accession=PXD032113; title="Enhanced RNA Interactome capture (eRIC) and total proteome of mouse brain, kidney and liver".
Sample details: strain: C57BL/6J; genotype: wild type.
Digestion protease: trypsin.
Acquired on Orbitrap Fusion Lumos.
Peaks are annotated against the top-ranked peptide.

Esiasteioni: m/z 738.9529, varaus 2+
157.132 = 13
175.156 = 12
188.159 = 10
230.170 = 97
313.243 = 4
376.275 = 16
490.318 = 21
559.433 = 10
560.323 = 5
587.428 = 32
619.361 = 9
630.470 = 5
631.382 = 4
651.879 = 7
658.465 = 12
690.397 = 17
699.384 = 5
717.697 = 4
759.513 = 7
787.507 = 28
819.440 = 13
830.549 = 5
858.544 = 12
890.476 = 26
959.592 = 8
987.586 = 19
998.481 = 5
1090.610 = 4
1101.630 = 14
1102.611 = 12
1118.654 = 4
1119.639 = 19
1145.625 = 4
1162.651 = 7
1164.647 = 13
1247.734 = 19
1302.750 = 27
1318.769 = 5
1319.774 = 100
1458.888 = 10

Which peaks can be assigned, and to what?
376.275 (y(1) +K(+229.16)) | 490.318 (y(2) +N) | 619.361 (y(3) +E) | 690.397 (y(4) +A) | 819.440 (y(5) +E) | 890.476 (y(6) +A) | 587.428 (b(1) +(+229.16)-K(+229.16)) | 658.465 (b(2) +A) | 787.507 (b(3) +E) | 858.544 (b(4) +A) | 987.586 (b(5) +E) | 1101.630 (b(6) +N) | 559.433 (a(1)) | 630.470 (a(2)) | 759.513 (a(3)) | 830.549 (a(4)) | 959.592 (a(5)) | 230.170 (intact tag)

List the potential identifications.
(+229.16)-K(+229.16)AEAENK(+229.16)
Confidence: 99%